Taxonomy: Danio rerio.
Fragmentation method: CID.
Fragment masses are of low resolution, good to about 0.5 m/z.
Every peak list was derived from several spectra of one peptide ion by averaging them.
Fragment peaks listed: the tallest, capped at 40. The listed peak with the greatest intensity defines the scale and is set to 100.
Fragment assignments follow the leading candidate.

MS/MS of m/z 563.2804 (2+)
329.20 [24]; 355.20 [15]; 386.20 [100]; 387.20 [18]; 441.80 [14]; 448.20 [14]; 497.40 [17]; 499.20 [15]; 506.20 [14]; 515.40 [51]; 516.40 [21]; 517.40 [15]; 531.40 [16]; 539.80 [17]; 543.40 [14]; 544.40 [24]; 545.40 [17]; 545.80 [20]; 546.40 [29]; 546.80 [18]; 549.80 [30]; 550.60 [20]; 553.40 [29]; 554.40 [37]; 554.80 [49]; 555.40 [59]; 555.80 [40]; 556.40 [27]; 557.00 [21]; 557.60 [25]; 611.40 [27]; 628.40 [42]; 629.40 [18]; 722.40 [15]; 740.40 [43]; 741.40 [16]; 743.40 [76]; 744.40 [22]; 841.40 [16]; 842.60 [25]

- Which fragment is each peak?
  y3 at 329.20; a4 at 355.20; y4 at 386.20; y4 isotope at 387.20; y5 at 515.40; y5 isotope at 516.40; precursor-H2O 2+ at 554.40; b6 at 611.40; y6 at 628.40; y6 isotope at 629.40; b7-H2O at 722.40; b7 at 740.40; b7 isotope at 741.40; y7 at 743.40; y7 isotope at 744.40; y8 at 842.60

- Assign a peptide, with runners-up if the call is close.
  {"GPEVDIEGPGR": "99%"}

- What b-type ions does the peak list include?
  b6 and b7.

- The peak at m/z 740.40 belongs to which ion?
  The peak at m/z 740.40 comes from b7, that is, the first 7 residues (GPEVDIE), charge 1+.

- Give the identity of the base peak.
  The peak at m/z 386.20 is assigned to y4, which represents the last 4 residues (GPGR), charge 1+.